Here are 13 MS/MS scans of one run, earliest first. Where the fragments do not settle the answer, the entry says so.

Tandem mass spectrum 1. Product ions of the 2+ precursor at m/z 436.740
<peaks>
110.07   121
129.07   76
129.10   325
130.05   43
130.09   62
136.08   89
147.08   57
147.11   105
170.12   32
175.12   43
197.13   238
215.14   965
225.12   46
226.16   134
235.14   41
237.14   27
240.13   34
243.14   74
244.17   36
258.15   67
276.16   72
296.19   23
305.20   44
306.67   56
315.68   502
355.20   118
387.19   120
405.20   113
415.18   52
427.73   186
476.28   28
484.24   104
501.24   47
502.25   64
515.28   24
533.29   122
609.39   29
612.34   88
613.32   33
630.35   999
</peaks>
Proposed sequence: EIPKEEK (99%)
Peak assignments:
<peaks>
110.07   121 "n/a"
129.07   76 "n/a"
129.10   325 "y1-H2O"
130.05   43 "n/a"
130.09   62 "y1-NH3"
136.08   89 "n/a"
147.08   57 "n/a"
147.11   105 "y1"
170.12   32 "n/a"
175.12   43 "n/a"
197.13   238 "n/a"
215.14   965 "a2"
225.12   46 "b2-H2O"
226.16   134 "int PK"
235.14   41 "n/a"
237.14   27 "n/a"
240.13   34 "n/a"
243.14   74 "b2"
244.17   36 "n/a"
258.15   67 "y2-H2O"
276.16   72 "y2"
296.19   23 "n/a"
305.20   44 "n/a"
306.67   56 "y5-H2O++"
315.68   502 "y5++"
355.20   118 "int PKE"
387.19   120 "y3-H2O"
405.20   113 "y3"
415.18   52 "n/a"
427.73   186 "precursor-H2O++"
476.28   28 "n/a"
484.24   104 "int PKEE"
501.24   47 "n/a"
502.25   64 "n/a"
515.28   24 "y4-H2O"
533.29   122 "y4"
609.39   29 "n/a"
612.34   88 "y5-H2O"
613.32   33 "y5-NH3"
630.35   999 "y5"
</peaks>

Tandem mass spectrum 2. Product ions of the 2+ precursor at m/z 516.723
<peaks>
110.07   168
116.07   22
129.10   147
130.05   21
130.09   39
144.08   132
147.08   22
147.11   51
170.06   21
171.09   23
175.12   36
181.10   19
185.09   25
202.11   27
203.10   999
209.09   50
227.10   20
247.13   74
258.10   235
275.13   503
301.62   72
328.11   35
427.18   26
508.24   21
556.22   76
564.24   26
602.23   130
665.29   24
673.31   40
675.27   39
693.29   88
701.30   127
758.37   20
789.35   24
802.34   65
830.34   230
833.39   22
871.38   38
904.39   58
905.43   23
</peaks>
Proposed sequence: HHPDDVEPS (95%)
Peak assignments:
<peaks>
110.07   168 "H immonium"
116.07   22 "n/a"
129.10   147 "n/a"
130.05   21 "n/a"
130.09   39 "n/a"
144.08   132 "n/a"
147.08   22 "n/a"
147.11   51 "n/a"
170.06   21 "n/a"
171.09   23 "n/a"
175.12   36 "n/a"
181.10   19 "n/a"
185.09   25 "y2-H2O"
202.11   27 "n/a"
203.10   999 "y2"
209.09   50 "int EP-H2O"
227.10   20 "int EP"
247.13   74 "a2"
258.10   235 "n/a"
275.13   503 "b2"
301.62   72 "b5++"
328.11   35 "n/a"
427.18   26 "int PDDV"
508.24   21 "n/a"
556.22   76 "int PDDVE"
564.24   26 "n/a"
602.23   130 "b5"
665.29   24 "n/a"
673.31   40 "a6"
675.27   39 "n/a"
693.29   88 "n/a"
701.30   127 "b6"
758.37   20 "n/a"
789.35   24 "n/a"
802.34   65 "a7"
830.34   230 "b7"
833.39   22 "n/a"
871.38   38 "n/a"
904.39   58 "n/a"
905.43   23 "n/a"
</peaks>

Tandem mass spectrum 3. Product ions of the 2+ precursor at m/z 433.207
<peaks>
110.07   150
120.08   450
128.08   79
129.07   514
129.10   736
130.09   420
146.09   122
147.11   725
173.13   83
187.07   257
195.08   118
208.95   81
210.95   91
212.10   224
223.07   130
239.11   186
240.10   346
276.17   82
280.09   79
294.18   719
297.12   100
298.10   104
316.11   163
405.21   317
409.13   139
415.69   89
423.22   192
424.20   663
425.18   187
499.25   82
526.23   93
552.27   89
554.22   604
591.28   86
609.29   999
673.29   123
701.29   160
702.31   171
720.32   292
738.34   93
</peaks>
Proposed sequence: QQGEEFK (99%)
Peak assignments:
<peaks>
110.07   150 "n/a"
120.08   450 "F immonium"
128.08   79 "n/a"
129.07   514 "n/a"
129.10   736 "y1-H2O"
130.09   420 "y1-NH3"
146.09   122 "n/a"
147.11   725 "y1"
173.13   83 "n/a"
187.07   257 "int GE"
195.08   118 "n/a"
208.95   81 "n/a"
210.95   91 "n/a"
212.10   224 "n/a"
223.07   130 "n/a"
239.11   186 "b2-H2O"
240.10   346 "b2-NH3"
276.17   82 "y2-H2O"
280.09   79 "n/a"
294.18   719 "y2"
297.12   100 "b3-NH3"
298.10   104 "int GEE-H2O"
316.11   163 "int GEE"
405.21   317 "y3-H2O"
409.13   139 "n/a"
415.69   89 "n/a"
423.22   192 "y3"
424.20   663 "precursor-H2O++"
425.18   187 "b4-H2O"
499.25   82 "n/a"
526.23   93 "n/a"
552.27   89 "y4"
554.22   604 "b5-H2O"
591.28   86 "y5-H2O"
609.29   999 "y5"
673.29   123 "n/a"
701.29   160 "b6-H2O"
702.31   171 "n/a"
720.32   292 "y6-NH3"
738.34   93 "n/a"
</peaks>

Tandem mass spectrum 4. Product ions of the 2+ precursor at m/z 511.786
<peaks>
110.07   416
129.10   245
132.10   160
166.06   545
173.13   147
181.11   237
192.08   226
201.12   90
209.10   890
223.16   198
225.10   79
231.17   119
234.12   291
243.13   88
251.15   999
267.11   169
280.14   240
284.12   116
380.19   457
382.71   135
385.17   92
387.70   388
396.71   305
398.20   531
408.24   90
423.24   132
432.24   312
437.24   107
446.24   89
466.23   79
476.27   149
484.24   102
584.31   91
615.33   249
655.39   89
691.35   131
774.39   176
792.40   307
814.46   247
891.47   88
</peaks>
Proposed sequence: AHAKPGETVL (99%)
Peak assignments:
<peaks>
110.07   416 "H immonium"
129.10   245 "n/a"
132.10   160 "y1"
166.06   545 "n/a"
173.13   147 "int TV-CO"
181.11   237 "a2"
192.08   226 "n/a"
201.12   90 "int TV"
209.10   890 "b2"
223.16   198 "n/a"
225.10   79 "n/a"
231.17   119 "y2"
234.12   291 "n/a"
243.13   88 "n/a"
251.15   999 "n/a"
267.11   169 "n/a"
280.14   240 "b3"
284.12   116 "int PGE"
380.19   457 "n/a"
382.71   135 "n/a"
385.17   92 "int PGET"
387.70   388 "b8-H2O++"
396.71   305 "b8++"
398.20   531 "n/a"
408.24   90 "b4"
423.24   132 "n/a"
432.24   312 "n/a"
437.24   107 "b9-H2O++"
446.24   89 "b9++"
466.23   79 "n/a"
476.27   149 "y9++"
484.24   102 "int PGETV"
584.31   91 "n/a"
615.33   249 "y6"
655.39   89 "n/a"
691.35   131 "b7"
774.39   176 "b8-H2O"
792.40   307 "b8"
814.46   247 "y8"
891.47   88 "b9"
</peaks>

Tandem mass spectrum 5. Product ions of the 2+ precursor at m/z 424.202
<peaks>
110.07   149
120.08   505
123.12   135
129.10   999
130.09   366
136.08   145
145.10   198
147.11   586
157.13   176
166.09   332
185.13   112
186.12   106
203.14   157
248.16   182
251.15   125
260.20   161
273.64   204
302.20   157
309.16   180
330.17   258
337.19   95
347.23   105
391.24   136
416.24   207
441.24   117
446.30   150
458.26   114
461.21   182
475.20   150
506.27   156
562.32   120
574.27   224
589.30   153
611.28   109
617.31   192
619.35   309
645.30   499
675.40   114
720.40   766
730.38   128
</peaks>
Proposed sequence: IHGSSEAF (50%)
Peak assignments:
<peaks>
110.07   149 "H immonium"
120.08   505 "F immonium"
123.12   135 "n/a"
129.10   999 "n/a"
130.09   366 "n/a"
136.08   145 "n/a"
145.10   198 "n/a"
147.11   586 "n/a"
157.13   176 "n/a"
166.09   332 "y1"
185.13   112 "n/a"
186.12   106 "n/a"
203.14   157 "n/a"
248.16   182 "n/a"
251.15   125 "b2"
260.20   161 "n/a"
273.64   204 "n/a"
302.20   157 "n/a"
309.16   180 "n/a"
330.17   258 "n/a"
337.19   95 "n/a"
347.23   105 "n/a"
391.24   136 "n/a"
416.24   207 "n/a"
441.24   117 "n/a"
446.30   150 "n/a"
458.26   114 "n/a"
461.21   182 "n/a"
475.20   150 "n/a"
506.27   156 "n/a"
562.32   120 "n/a"
574.27   224 "n/a"
589.30   153 "n/a"
611.28   109 "b6"
617.31   192 "n/a"
619.35   309 "n/a"
645.30   499 "n/a"
675.40   114 "n/a"
720.40   766 "n/a"
730.38   128 "n/a"
</peaks>

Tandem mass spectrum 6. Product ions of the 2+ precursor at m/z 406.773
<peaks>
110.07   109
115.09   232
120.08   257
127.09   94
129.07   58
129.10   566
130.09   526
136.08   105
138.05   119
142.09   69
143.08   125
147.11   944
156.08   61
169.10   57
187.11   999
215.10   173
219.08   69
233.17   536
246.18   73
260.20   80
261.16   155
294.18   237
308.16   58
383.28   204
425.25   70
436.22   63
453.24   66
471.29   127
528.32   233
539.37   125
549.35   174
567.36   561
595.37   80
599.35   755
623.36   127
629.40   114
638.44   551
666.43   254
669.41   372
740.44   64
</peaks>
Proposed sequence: RLLPSVK (85%)
Peak assignments:
<peaks>
110.07   109 "n/a"
115.09   232 "n/a"
120.08   257 "n/a"
127.09   94 "n/a"
129.07   58 "n/a"
129.10   566 "y1-H2O"
130.09   526 "y1-NH3"
136.08   105 "n/a"
138.05   119 "n/a"
142.09   69 "n/a"
143.08   125 "n/a"
147.11   944 "y1"
156.08   61 "n/a"
169.10   57 "n/a"
187.11   999 "n/a"
215.10   173 "n/a"
219.08   69 "n/a"
233.17   536 "n/a"
246.18   73 "y2"
260.20   80 "n/a"
261.16   155 "n/a"
294.18   237 "n/a"
308.16   58 "n/a"
383.28   204 "b3"
425.25   70 "n/a"
436.22   63 "n/a"
453.24   66 "n/a"
471.29   127 "n/a"
528.32   233 "n/a"
539.37   125 "a5"
549.35   174 "b5-H2O"
567.36   561 "b5"
595.37   80 "n/a"
599.35   755 "n/a"
623.36   127 "n/a"
629.40   114 "n/a"
638.44   551 "a6"
666.43   254 "b6"
669.41   372 "n/a"
740.44   64 "n/a"
</peaks>

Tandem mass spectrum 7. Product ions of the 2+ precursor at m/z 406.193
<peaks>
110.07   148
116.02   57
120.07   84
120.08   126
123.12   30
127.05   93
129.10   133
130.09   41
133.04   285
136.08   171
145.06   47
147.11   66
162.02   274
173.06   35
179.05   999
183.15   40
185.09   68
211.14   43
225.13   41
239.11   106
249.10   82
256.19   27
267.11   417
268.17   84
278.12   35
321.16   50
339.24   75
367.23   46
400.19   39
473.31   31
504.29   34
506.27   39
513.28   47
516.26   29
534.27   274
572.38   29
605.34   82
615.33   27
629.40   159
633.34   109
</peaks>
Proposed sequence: HEPIGVC(+57.02) (85%)
Peak assignments:
<peaks>
110.07   148 "H immonium"
116.02   57 "n/a"
120.07   84 "n/a"
120.08   126 "n/a"
123.12   30 "n/a"
127.05   93 "n/a"
129.10   133 "n/a"
130.09   41 "n/a"
133.04   285 "C(cam) immonium"
136.08   171 "n/a"
145.06   47 "n/a"
147.11   66 "n/a"
162.02   274 "n/a"
173.06   35 "n/a"
179.05   999 "y1"
183.15   40 "int PI-CO"
185.09   68 "n/a"
211.14   43 "int PI"
225.13   41 "n/a"
239.11   106 "a2"
249.10   82 "b2-H2O"
256.19   27 "n/a"
267.11   417 "b2"
268.17   84 "int PIG"
278.12   35 "y2"
321.16   50 "n/a"
339.24   75 "n/a"
367.23   46 "int PIGV"
400.19   39 "n/a"
473.31   31 "n/a"
504.29   34 "n/a"
506.27   39 "a5"
513.28   47 "n/a"
516.26   29 "b5-H2O"
534.27   274 "b5"
572.38   29 "n/a"
605.34   82 "a6"
615.33   27 "b6-H2O"
629.40   159 "n/a"
633.34   109 "b6"
</peaks>

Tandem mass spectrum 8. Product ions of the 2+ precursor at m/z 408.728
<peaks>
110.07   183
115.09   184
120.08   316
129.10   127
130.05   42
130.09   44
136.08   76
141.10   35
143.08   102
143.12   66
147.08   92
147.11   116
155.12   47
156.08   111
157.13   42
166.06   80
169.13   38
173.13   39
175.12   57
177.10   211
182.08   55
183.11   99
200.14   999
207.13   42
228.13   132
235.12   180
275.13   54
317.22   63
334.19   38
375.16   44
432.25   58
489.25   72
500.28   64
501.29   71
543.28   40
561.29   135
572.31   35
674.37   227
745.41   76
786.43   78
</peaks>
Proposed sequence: AALEDGLK (99%)
Peak assignments:
<peaks>
110.07   183 "n/a"
115.09   184 "a2"
120.08   316 "n/a"
129.10   127 "y1-H2O"
130.05   42 "n/a"
130.09   44 "y1-NH3"
136.08   76 "n/a"
141.10   35 "n/a"
143.08   102 "b2"
143.12   66 "n/a"
147.08   92 "n/a"
147.11   116 "y1"
155.12   47 "n/a"
156.08   111 "n/a"
157.13   42 "n/a"
166.06   80 "n/a"
169.13   38 "n/a"
173.13   39 "n/a"
175.12   57 "n/a"
177.10   211 "n/a"
182.08   55 "n/a"
183.11   99 "n/a"
200.14   999 "n/a"
207.13   42 "n/a"
228.13   132 "n/a"
235.12   180 "n/a"
275.13   54 "n/a"
317.22   63 "y3"
334.19   38 "n/a"
375.16   44 "n/a"
432.25   58 "y4"
489.25   72 "n/a"
500.28   64 "n/a"
501.29   71 "n/a"
543.28   40 "y5-H2O"
561.29   135 "y5"
572.31   35 "n/a"
674.37   227 "y6"
745.41   76 "y7"
786.43   78 "n/a"
</peaks>

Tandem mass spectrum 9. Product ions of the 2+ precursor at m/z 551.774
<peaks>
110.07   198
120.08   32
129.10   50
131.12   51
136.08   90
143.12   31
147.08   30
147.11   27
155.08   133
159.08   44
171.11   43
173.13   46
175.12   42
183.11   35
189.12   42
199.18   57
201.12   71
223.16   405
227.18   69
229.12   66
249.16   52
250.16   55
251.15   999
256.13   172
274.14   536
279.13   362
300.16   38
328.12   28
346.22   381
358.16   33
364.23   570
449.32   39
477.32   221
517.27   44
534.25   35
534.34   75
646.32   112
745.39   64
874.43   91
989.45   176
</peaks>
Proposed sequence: IDEVENLDR (90%)
Peak assignments:
<peaks>
110.07   198 "n/a"
120.08   32 "n/a"
129.10   50 "n/a"
131.12   51 "n/a"
136.08   90 "n/a"
143.12   31 "n/a"
147.08   30 "n/a"
147.11   27 "n/a"
155.08   133 "n/a"
159.08   44 "n/a"
171.11   43 "n/a"
173.13   46 "n/a"
175.12   42 "y1"
183.11   35 "n/a"
189.12   42 "n/a"
199.18   57 "n/a"
201.12   71 "a2"
223.16   405 "n/a"
227.18   69 "n/a"
229.12   66 "b2"
249.16   52 "n/a"
250.16   55 "n/a"
251.15   999 "n/a"
256.13   172 "n/a"
274.14   536 "n/a"
279.13   362 "n/a"
300.16   38 "n/a"
328.12   28 "n/a"
346.22   381 "n/a"
358.16   33 "b3"
364.23   570 "n/a"
449.32   39 "n/a"
477.32   221 "n/a"
517.27   44 "y4"
534.25   35 "n/a"
534.34   75 "n/a"
646.32   112 "y5"
745.39   64 "y6"
874.43   91 "y7"
989.45   176 "y8"
</peaks>

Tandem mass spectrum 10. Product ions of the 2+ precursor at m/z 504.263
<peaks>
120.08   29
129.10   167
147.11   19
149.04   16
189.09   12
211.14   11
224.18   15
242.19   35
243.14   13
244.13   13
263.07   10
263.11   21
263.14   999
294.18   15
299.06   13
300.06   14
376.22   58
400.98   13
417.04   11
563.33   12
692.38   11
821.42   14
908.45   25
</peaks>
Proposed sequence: VSEELFQR (90%)
Peak assignments:
<peaks>
120.08   29 "F immonium"
129.10   167 "n/a"
147.11   19 "n/a"
149.04   16 "n/a"
189.09   12 "n/a"
211.14   11 "n/a"
224.18   15 "n/a"
242.19   35 "n/a"
243.14   13 "n/a"
244.13   13 "n/a"
263.07   10 "n/a"
263.11   21 "n/a"
263.14   999 "n/a"
294.18   15 "n/a"
299.06   13 "n/a"
300.06   14 "n/a"
376.22   58 "n/a"
400.98   13 "n/a"
417.04   11 "n/a"
563.33   12 "y4"
692.38   11 "y5"
821.42   14 "y6"
908.45   25 "y7"
</peaks>

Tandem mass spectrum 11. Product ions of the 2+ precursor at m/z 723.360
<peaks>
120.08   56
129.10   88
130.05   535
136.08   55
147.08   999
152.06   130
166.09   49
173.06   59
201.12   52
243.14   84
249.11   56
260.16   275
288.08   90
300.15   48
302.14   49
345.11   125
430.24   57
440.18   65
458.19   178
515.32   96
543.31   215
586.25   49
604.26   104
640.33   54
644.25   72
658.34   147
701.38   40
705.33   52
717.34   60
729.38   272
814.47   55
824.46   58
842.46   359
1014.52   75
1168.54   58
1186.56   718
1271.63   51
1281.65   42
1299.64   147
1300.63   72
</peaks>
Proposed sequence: KTEAIDALGDGDLQ (99%)
Peak assignments:
<peaks>
120.08   56 "n/a"
129.10   88 "n/a"
130.05   535 "y1-NH3"
136.08   55 "n/a"
147.08   999 "y1"
152.06   130 "n/a"
166.09   49 "n/a"
173.06   59 "int GD"
201.12   52 "n/a"
243.14   84 "y2-NH3"
249.11   56 "n/a"
260.16   275 "y2"
288.08   90 "int DGD"
300.15   48 "int AID"
302.14   49 "int TEA"
345.11   125 "int GDGD"
430.24   57 "n/a"
440.18   65 "n/a"
458.19   178 "n/a"
515.32   96 "a5"
543.31   215 "b5"
586.25   49 "y6-H2O"
604.26   104 "y6"
640.33   54 "b6-H2O"
644.25   72 "n/a"
658.34   147 "b6"
701.38   40 "a7"
705.33   52 "n/a"
717.34   60 "y7"
729.38   272 "b7"
814.47   55 "a8"
824.46   58 "b8-H2O"
842.46   359 "b8"
1014.52   75 "b10"
1168.54   58 "n/a"
1186.56   718 "b12"
1271.63   51 "n/a"
1281.65   42 "n/a"
1299.64   147 "b13"
1300.63   72 "n/a"
</peaks>

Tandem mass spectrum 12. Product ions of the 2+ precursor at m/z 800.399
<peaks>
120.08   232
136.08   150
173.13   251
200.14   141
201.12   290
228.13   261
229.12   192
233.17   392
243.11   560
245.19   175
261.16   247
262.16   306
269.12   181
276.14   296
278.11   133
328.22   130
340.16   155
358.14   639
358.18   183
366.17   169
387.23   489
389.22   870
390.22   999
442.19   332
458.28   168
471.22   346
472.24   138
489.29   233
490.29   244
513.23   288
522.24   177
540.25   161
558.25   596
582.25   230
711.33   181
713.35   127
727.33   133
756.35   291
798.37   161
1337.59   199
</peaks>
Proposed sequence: NQDLSPTPSEQASIL (90%)
Peak assignments:
<peaks>
120.08   232 "n/a"
136.08   150 "n/a"
173.13   251 "n/a"
200.14   141 "n/a"
201.12   290 "n/a"
228.13   261 "n/a"
229.12   192 "n/a"
233.17   392 "n/a"
243.11   560 "b2"
245.19   175 "y2"
261.16   247 "n/a"
262.16   306 "n/a"
269.12   181 "n/a"
276.14   296 "n/a"
278.11   133 "n/a"
328.22   130 "n/a"
340.16   155 "n/a"
358.14   639 "b3"
358.18   183 "n/a"
366.17   169 "n/a"
387.23   489 "n/a"
389.22   870 "n/a"
390.22   999 "n/a"
442.19   332 "int PSEQ"
458.28   168 "n/a"
471.22   346 "b4"
472.24   138 "n/a"
489.29   233 "n/a"
490.29   244 "n/a"
513.23   288 "int PSEQA"
522.24   177 "n/a"
540.25   161 "b5-H2O"
558.25   596 "b5"
582.25   230 "n/a"
711.33   181 "n/a"
713.35   127 "n/a"
727.33   133 "n/a"
756.35   291 "b7"
798.37   161 "n/a"
1337.59   199 "b13-H2O"
</peaks>

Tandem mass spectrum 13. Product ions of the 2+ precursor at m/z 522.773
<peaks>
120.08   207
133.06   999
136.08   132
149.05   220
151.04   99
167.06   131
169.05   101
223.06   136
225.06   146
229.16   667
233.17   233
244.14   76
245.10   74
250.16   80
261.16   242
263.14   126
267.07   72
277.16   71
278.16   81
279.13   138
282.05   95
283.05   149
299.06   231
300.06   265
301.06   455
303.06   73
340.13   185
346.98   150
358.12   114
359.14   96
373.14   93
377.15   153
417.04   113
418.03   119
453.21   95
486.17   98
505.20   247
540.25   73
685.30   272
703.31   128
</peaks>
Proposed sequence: DSHISYLPL (99%)
Peak assignments:
<peaks>
120.08   207 "n/a"
133.06   999 "n/a"
136.08   132 "Y immonium"
149.05   220 "n/a"
151.04   99 "n/a"
167.06   131 "n/a"
169.05   101 "n/a"
223.06   136 "n/a"
225.06   146 "n/a"
229.16   667 "y2"
233.17   233 "n/a"
244.14   76 "n/a"
245.10   74 "n/a"
250.16   80 "n/a"
261.16   242 "n/a"
263.14   126 "n/a"
267.07   72 "n/a"
277.16   71 "n/a"
278.16   81 "n/a"
279.13   138 "n/a"
282.05   95 "n/a"
283.05   149 "n/a"
299.06   231 "n/a"
300.06   265 "n/a"
301.06   455 "n/a"
303.06   73 "n/a"
340.13   185 "b3"
346.98   150 "n/a"
358.12   114 "n/a"
359.14   96 "n/a"
373.14   93 "n/a"
377.15   153 "n/a"
417.04   113 "n/a"
418.03   119 "n/a"
453.21   95 "b4"
486.17   98 "n/a"
505.20   247 "n/a"
540.25   73 "b5"
685.30   272 "b6-H2O"
703.31   128 "b6"
</peaks>

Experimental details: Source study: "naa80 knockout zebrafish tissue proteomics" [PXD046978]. Species sampled: Danio rerio. Zebrafish carrying CRISPR knockout alleles of naa80, the actin N-terminal acetyltransferase, were used to test whether Naa80 acetylates actins in vivo. Skeletal muscle, heart and gut from wild-type, heterozygous and homozygous (two allele) adult fish were analysed by shotgun proteomics to read actin N-terminal acetylation status. Experimental condition: material: gut; genotype: wild type. The proteins had been digested by trypsin. Instrument = Orbitrap Exploris 480; fragmentation = HCD.